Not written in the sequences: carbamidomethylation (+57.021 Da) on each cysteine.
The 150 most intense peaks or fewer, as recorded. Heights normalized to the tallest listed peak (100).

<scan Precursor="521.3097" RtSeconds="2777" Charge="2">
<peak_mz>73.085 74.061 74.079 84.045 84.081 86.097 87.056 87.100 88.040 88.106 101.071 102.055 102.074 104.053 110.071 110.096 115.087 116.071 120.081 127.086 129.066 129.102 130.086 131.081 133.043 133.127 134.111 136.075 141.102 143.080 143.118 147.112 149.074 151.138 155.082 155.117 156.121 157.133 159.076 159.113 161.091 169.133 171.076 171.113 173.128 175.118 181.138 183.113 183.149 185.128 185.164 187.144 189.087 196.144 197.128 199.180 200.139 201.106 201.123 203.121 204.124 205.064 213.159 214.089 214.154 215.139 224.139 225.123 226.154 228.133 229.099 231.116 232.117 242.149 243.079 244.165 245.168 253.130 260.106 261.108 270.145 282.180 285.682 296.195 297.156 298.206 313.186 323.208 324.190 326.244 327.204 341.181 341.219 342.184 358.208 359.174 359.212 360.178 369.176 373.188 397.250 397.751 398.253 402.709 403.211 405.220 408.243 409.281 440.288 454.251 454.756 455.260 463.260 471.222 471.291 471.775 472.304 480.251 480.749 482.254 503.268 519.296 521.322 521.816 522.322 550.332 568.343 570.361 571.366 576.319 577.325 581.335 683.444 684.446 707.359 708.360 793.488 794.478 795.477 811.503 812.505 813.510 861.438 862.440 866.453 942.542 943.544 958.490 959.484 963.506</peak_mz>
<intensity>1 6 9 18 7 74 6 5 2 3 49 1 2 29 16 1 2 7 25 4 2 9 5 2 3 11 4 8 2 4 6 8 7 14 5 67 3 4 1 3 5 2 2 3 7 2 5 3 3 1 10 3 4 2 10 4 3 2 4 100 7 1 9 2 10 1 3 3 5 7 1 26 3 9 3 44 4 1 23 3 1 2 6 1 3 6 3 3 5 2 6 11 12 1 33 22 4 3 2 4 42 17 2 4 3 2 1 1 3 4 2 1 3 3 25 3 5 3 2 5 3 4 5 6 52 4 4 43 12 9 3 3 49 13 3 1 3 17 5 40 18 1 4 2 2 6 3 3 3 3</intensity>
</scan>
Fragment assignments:
m/z 84.045: imm Q-NH3
m/z 84.081: imm K-NH3
m/z 86.097: imm L/I
m/z 87.056: imm N
m/z 87.100: imm L/I M+1
m/z 101.071: imm Q
m/z 102.074: imm Q M+1
m/z 104.053: imm M
m/z 129.102: y1-H2O
m/z 130.086: y1-NH3
m/z 147.112: y1
m/z 185.164: int IV-CO
m/z 200.139: int IN-CO
m/z 203.121: a2
m/z 204.124: a2 M+1
m/z 213.159: int IV
m/z 214.154: int QI-CO
m/z 226.154: y2-H2O
m/z 228.133: int IN
m/z 231.116: b2
m/z 232.117: b2 M+1
m/z 242.149: int QI
m/z 244.165: y2
m/z 245.168: y2 M+1
m/z 260.106: int MQ
m/z 261.108: int MQ M+1
m/z 285.682: y5++
m/z 326.244: int IVI
m/z 327.204: int VIN
m/z 341.181: y3-NH3
m/z 341.219: int QIV
m/z 342.184: y3-NH3 M+1
m/z 358.208: y3
m/z 359.174: b3
m/z 359.212: y3 M+1
m/z 360.178: b3 M+1
m/z 373.188: int MQI
m/z 440.288: int IVIN
m/z 454.251: b4-H2O
m/z 463.260: y8-NH3++
m/z 471.291: y4
m/z 471.775: y8++
m/z 570.361: y5
m/z 571.366: y5 M+1
m/z 683.444: y6
m/z 684.446: y6 M+1
m/z 794.478: y7-NH3
m/z 795.477: y7-NH3 M+1
m/z 811.503: y7
m/z 812.505: y7 M+1
m/z 813.510: y7 M+2
m/z 942.542: y8
m/z 943.544: y8 M+1
Possible peptides:
  VMQIVINPK (99%)
Mods: none
Molecular formula: C47H84N12O12S
Bonds covered: 8 of 8
Source protein: Coatomer subunit beta' (COPB2, P35606)
Location: 145-153
Order not fixed by the main ion series: none

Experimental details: Sample species: Homo sapiens. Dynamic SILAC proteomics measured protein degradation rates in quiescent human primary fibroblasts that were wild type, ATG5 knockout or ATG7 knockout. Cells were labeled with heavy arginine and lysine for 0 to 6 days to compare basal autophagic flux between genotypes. Experimental condition: strain: HCA2-hTert; material: primary fibroblasts; genotype: ATG5 knockout; treatment: heavy SILAC labeling (13C6 Arg, 13C6 Lys); time: 4 days of labeling; medium: SILAC MEM with 15% dialyzed FBS; setting: confluent quiescent culture; fraction: 6. Fragmented using HCD.